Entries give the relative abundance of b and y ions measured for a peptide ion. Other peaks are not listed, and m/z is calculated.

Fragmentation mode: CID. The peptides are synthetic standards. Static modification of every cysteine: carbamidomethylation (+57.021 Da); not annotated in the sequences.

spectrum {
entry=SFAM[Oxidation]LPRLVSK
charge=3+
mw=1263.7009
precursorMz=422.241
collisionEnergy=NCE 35
Peak m/z     RA           assignment
515.8075     999          y9++
516.2889     756          b9++
235.1077     125          b2+
480.2890     75           y8++
589.3417     70           y10++
406.7713     22           y7++
350.2292     17           y6++
306.1448     11           b3+
410.2127     9            b7++
234.1448     6            y2+
453.1802     5            b4+
446.2973     4            y4+
566.2643     4            b5+
699.4512     4            y6+
147.1128     4            y1+
466.7548     4            b8++
333.2133     3            y3+
812.5353     1            y7+
663.3171     1            b6+
602.3984     1            y5+
932.5023     1            b8+
167.1103     1            y3++
1031.5707    1            b9+
819.4182     1            b7+
}

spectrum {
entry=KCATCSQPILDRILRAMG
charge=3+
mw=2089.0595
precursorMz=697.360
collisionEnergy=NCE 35
Peak m/z     RA           assignment
981.4895     999          y17++
865.9556     293          y15++
901.4742     286          y16++
660.3862     230          y6+
815.4318     136          y14++
627.8712     109          y11++
408.7473     107          y7++
816.4872     80           y7+
735.4165     60           y13++
772.3896     56           b13++
942.5007     40           b16++
621.2484     40           b5+
580.2836     40           b10++
931.5142     38           y8+
836.3389     32           b7+
828.9316     30           b14++
547.3021     27           y5+
360.1700     26           b3+
579.3448     25           y10++
466.2607     19           y8++
715.8476     17           b12++
289.1329     17           b2+
1274.5868    15           b11+
311.1278     13           b5++
434.2180     11           y4+
1044.5983    11           y9+
467.1995     11           b8++
1046.4757    10           b9+
461.2177     10           b4+
418.6731     8            b7++
708.2803     8            b6+
278.1169     5            y3+
330.6967     5            y6++
231.1125     5            b4++
274.1547     5            y5++
1157.6824    3            y10+
207.0798     2            y2+
1159.5598    2            b10+
1254.7351    1            y11+
691.9005     1            y12++
}

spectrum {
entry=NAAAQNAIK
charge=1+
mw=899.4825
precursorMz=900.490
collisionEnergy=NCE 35
Peak m/z     RA           assignment
641.3002     999          b7+
754.3842     577          b8+
644.3726     551          y6+
715.4097     460          y7+
445.2769     365          y4+
573.3355     257          y5+
456.2201     236          b5+
786.4468     193          y8+
570.2631     144          b6+
328.1616     107          b4+
331.2340     52           y3+
257.1244     44           b3+
260.1969     20           y2+
}

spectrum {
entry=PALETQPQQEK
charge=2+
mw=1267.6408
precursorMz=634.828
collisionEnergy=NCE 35
Peak m/z     RA           assignment
993.5000     999          b9+
629.3253     839          y5+
858.4316     731          y7+
1122.5426    587          b10+
987.4742     549          y8+
411.2238     435          b4+
1100.5582    419          y9+
276.1554     328          y2+
757.3839     191          y6+
282.1812     182          b3+
494.2407     151          y8++
512.2715     151          b5+
404.2140     141          y3+
865.4414     140          b8+
640.3301     129          b6+
550.7828     120          y9++
737.3828     113          b7+
532.2725     90           y4+
586.3013     79           y10++
1171.5953    64           y10+
315.1663     28           y5++
429.7194     21           y7++
379.1956     11           y6++
}

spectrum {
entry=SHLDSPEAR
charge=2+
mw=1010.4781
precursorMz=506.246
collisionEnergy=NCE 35
Peak m/z     RA           assignment
787.3945     999          y7+
225.0982     708          b2+
674.3104     657          y6+
338.1823     393          b3+
559.2834     372          y5+
246.1561     308          y2+
453.2092     254          b4+
766.3366     234          b7+
462.7303     232          y8++
472.2514     230          y4+
175.1190     108          y1+
540.2413     99           b5+
837.3737     93           b8+
419.1905     69           b8++
394.2009     35           y7++
637.2940     31           b6+
375.1987     26           y3+
227.1082     19           b4++
337.6588     17           y6++
319.1506     8            b6++
280.1454     7            y5++
236.6293     5            y4++
}

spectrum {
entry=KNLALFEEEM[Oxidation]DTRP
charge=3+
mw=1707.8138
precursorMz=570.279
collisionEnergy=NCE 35
Peak m/z     RA           assignment
797.3825     999          b13++
540.3504     149          b5+
585.2426     112          y9++
719.3320     101          b12++
635.2817     95           y5+
511.7084     69           y8++
611.2946     68           b10++
687.4188     66           b6+
488.2463     60           y4+
537.7769     53           b9++
272.1717     48           y2+
447.1871     42           y7++
816.4614     37           b7+
373.2194     37           y3+
764.3243     36           y6+
668.8081     36           b11++
427.2664     26           b4+
382.6658     26           y6++
473.2556     24           b8++
893.3669     23           y7+
945.5040     17           b8+
641.7846     15           y10++
318.1445     15           y5++
790.8667     12           y13++
733.8452     11           y12++
677.3032     11           y11++
356.2292     10           b3+
1074.5466    8            b9+
344.2130     8            b6++
1022.4095    5            y8+
243.1452     5            b2+
187.1133     3            y3++
214.1368     1            b4++
1336.6089    1            b11+
1169.4779    1            y9+
1466.6832    1            y12+
1221.5820    1            b10+
1437.6566    1            b12+
1282.5620    1            y10+
1353.5991    1            y11+
}